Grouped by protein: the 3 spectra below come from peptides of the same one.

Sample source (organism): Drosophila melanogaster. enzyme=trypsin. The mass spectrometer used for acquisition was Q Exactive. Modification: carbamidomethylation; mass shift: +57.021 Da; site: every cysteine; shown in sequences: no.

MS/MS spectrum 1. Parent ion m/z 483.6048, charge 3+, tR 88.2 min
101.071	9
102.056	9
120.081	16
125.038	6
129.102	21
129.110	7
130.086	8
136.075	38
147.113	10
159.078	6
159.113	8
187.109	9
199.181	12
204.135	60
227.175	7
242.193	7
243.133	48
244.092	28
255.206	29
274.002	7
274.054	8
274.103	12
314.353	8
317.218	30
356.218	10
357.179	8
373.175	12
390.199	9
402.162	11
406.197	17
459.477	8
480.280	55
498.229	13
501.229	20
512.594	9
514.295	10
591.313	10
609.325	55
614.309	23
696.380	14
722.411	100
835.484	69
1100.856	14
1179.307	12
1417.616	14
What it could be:
* VSADQILLEYLGK: confident, 99%
Explained peaks: y1 147.113, y2 204.135, y3 317.218, y3(2+) 159.113, y4 480.280, y5 609.325, y6 722.411, y7 835.484, b2 187.109, b4 373.175, b5 501.229, b6 614.309, y1-H2O 129.102, y1-NH3 130.086, y5-H2O 591.313, internal SA 159.078, internal IL-CO 199.181, internal IL 227.175, internal LE 243.133, internal DQ 244.092, internal SAD 274.103, internal LLE 356.218, internal DQI 357.179, internal SADQ 402.162, internal LEY 406.197, immonium Q 101.071, immonium E 102.056, immonium Y 136.075

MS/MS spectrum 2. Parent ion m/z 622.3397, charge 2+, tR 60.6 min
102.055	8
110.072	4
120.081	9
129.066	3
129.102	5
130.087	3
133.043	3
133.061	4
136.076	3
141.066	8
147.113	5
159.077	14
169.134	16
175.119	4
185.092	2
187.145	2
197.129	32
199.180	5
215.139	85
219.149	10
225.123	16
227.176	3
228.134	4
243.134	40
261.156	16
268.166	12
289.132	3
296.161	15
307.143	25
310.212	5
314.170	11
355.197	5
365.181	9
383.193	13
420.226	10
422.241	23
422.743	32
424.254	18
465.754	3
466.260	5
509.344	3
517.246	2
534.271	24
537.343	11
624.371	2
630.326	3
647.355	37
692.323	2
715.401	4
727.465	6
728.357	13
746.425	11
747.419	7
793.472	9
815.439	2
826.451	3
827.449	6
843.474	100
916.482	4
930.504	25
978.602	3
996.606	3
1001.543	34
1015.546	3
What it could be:
* ELASPVLNICK: confident, 99%
Explained peaks: y1 147.113, y2 307.143, y3 420.226, y4 534.271, y5 647.355, y6 746.425, y7 843.474, y7(2+) 422.241, y8 930.504, y8(2+) 465.754, y9 1001.543, b2 243.134, b3 314.170, y1-H2O 129.102, y1-NH3 130.087, y2-H2O 289.132, y4-NH3 517.246, y5-NH3 630.326, y7-NH3 826.451, b2-H2O 225.123, b3-H2O 296.161, b4-H2O 383.193, a1 102.055, a2 215.139, internal AS-H2O 141.066, internal AS 159.077, internal PV-CO 169.134, internal SP 185.092, internal PV 197.129, internal LN 228.134, internal PVL 310.212, internal ASPV 355.197, internal PVLN 424.254, internal PVLNI 537.343, immonium C(cam) 133.043

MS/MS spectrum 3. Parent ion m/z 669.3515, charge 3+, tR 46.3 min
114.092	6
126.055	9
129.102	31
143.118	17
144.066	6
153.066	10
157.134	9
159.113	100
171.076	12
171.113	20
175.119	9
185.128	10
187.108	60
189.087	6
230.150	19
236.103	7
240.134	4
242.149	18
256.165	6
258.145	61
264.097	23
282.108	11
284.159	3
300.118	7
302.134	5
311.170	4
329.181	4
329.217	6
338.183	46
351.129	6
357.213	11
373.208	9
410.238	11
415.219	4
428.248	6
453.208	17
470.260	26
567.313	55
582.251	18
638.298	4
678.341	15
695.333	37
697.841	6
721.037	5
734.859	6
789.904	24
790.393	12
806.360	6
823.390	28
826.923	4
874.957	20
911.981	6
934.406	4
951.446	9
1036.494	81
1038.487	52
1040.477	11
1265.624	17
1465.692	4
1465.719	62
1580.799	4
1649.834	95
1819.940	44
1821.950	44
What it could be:
* SVAVAIAETKPEDQPPPEK: confident, 99%
Explained peaks: y3 373.208, y4 470.260, y5 567.313, y5(2+) 284.159, y9 1036.494, y12(2+) 697.841, y13 1465.719, y14(2+) 789.904, y15 1649.834, y16(2+) 874.957, y17 1819.940, b2 187.108, b3 258.145, b4 357.213, b5 428.248, y1-H2O 129.102, y6-NH3 678.341, b3-H2O 240.134, b5-H2O 410.238, a2 159.113, a3 230.150, a4 329.217, internal VA-CO 143.118, internal AI-CO 157.134, internal VA 171.113, internal AI 185.128, internal AVA 242.149, internal AIA 256.165, internal AET 302.134, internal IAET 415.219

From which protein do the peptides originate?
GH11706p (Dmel\CG14355, Q9VFM5).

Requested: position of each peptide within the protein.
SVAVAIAETKPEDQPPPEK (7-25), VSADQILLEYLGK (388-400), ELASPVLNICK (621-631).

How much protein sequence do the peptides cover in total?
Coverage 4% (43/1024 residues).